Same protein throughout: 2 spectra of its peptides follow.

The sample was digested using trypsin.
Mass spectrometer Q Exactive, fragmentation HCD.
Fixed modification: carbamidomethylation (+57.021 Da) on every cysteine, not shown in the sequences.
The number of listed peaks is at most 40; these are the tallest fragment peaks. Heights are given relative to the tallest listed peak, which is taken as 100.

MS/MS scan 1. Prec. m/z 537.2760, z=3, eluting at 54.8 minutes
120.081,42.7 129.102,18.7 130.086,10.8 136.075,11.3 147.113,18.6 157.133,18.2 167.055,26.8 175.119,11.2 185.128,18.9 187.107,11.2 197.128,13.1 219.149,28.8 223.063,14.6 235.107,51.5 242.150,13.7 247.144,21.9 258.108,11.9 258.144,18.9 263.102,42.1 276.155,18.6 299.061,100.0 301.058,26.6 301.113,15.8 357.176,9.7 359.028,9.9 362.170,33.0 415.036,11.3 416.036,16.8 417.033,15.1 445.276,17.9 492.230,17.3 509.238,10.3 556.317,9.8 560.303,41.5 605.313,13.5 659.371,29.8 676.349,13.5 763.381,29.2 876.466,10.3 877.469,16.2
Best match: DFVFVEDVVDANIK
Assignment confidence: secure
Ion assignments: immonium F = 120.08 | y1-H2O = 129.10 | y1-NH3 = 130.09 | y1 = 147.11 | a2 = 235.11 | b2 = 263.10 | int(DAN) = 301.11 | b3 = 362.17 | y4 = 445.28 | b4 = 509.24 | y5 = 560.30 | y6 = 659.37

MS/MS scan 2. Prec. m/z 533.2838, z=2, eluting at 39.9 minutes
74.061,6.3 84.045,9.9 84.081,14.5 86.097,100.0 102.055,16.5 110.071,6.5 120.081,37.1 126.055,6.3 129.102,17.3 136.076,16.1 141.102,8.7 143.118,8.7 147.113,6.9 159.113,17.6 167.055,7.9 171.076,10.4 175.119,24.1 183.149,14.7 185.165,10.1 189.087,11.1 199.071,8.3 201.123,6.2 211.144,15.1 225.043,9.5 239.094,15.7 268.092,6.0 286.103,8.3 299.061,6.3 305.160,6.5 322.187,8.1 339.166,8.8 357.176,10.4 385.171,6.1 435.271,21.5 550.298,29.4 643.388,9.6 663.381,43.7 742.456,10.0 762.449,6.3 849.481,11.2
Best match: ESSVLDIFR
Assignment confidence: secure
Ion assignments: immonium E-H2O = 84.05 | immonium L/I = 86.10 | a1 = 102.06 | immonium F = 120.08 | y1 = 175.12 | a2 = 189.09 | b2-H2O = 199.07 | b3-H2O = 286.10 | y2-NH3 = 305.16 | y2 = 322.19 | b4-H2O = 385.17 | y3 = 435.27 | y4 = 550.30 | y5 = 663.38 | y6 = 762.45 | y7 = 849.48

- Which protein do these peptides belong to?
  Nucleoside-diphosphate-sugar epimerase (COPRO5265_1333, B5YA37, Coprothermobacter proteolyticus).

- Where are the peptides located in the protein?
  DFVFVEDVVDANIK (215-228), ESSVLDIFR (245-253).

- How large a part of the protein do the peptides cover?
  The sequence coverage is 23 of 313 residues, equal to 7%.